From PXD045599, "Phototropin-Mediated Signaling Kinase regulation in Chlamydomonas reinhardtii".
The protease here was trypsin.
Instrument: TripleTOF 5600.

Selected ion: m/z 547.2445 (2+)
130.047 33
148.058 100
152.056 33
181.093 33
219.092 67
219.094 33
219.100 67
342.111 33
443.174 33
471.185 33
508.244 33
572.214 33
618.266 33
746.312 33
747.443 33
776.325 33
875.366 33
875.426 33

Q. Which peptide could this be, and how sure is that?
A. TPEDEFGVAE
How sure: 99%

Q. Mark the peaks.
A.
- 148.06: y1
- 219.10: y2
- 443.17: b4
- 572.21: b5
- 875.37: b8
- 130.05: y1-H2O
- 181.09: b2-H2O

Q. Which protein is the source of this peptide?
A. Uncharacterized protein (CHLRE_09g388726v5, A8J152), residues 233 to 242.